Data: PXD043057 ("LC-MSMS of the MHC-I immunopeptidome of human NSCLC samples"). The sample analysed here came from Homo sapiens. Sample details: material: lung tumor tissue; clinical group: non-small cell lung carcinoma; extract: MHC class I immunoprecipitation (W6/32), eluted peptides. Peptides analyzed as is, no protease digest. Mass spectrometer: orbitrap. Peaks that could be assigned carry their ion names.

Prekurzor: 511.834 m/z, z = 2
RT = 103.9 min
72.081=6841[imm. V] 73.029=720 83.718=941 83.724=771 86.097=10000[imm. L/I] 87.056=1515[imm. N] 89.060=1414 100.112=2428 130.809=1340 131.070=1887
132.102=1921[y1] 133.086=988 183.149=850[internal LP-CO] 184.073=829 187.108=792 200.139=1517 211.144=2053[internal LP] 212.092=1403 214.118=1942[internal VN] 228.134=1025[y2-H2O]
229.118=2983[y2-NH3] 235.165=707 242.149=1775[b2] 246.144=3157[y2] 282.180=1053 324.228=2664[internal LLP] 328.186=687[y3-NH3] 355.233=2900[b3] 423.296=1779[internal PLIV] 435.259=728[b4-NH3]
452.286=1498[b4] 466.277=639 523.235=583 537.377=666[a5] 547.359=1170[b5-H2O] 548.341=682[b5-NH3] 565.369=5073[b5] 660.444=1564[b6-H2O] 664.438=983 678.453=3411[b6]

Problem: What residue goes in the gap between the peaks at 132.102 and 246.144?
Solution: The interval measures 114.042 and matches asparagine (N), residue mass 114.043.

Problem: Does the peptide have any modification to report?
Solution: Modifications to report: none.

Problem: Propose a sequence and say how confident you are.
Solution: {"QLLPLIVNL": "99%"}

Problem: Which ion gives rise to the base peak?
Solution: Assignment for m/z 86.097: imm. L/I, i.e. the immonium ion of leucine or isoleucine.

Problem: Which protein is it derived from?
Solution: Importin-5 (IPO5, O00410), residues 863 to 871; the same sequence is also encoded elsewhere (other genes: 1).

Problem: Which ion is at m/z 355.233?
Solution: The ion b3 accounts for m/z 355.233: the first 3 residues (QLL), charge 1+.

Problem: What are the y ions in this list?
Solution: y1 and y2.